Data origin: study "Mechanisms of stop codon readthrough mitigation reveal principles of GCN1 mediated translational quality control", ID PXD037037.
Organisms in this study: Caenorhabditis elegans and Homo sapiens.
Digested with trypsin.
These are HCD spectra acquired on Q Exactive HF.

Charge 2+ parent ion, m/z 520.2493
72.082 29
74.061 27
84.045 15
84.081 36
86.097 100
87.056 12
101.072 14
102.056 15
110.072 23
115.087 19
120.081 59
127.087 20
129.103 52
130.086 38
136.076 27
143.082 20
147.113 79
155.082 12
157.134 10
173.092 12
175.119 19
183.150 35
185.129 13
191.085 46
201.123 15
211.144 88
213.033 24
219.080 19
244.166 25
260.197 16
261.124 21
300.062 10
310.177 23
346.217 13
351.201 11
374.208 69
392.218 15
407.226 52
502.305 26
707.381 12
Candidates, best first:
  M[+15.9949]ANANDFIK (0.99)
PTMs: oxidation on M1 | Monoisotopic mass: 1038.4804 Da | Error: +3.5 ppm | Explained intensity: 41% | Bond coverage: 4 of 8 | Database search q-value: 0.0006 | Precursor neutral mass: 1038.484 Da
Fragment annotation:
72.082 29 unknown
74.061 27 unknown
84.045 15 unknown
84.081 36 imm(K-NH3)
86.097 100 imm(L/I)
87.056 12 imm(N)
101.072 14 unknown
102.056 15 unknown
110.072 23 unknown
115.087 19 unknown
120.081 59 imm(F)
127.087 20 unknown
129.103 52 y1-H2O
130.086 38 y1-NH3
136.076 27 unknown
143.082 20 unknown
147.113 79 y1
155.082 12 b2-CH4SO
157.134 10 unknown
173.092 12 unknown
175.119 19 unknown
183.150 35 unknown
185.129 13 unknown
191.085 46 a2
201.123 15 unknown
211.144 88 unknown
213.033 24 unknown
219.080 19 b2
244.166 25 unknown
260.197 16 y2
261.124 21 unknown
300.062 10 unknown
310.177 23 unknown
346.217 13 unknown
351.201 11 unknown
374.208 69 unknown
392.218 15 unknown
407.226 52 unknown
502.305 26 unknown
707.381 12 y6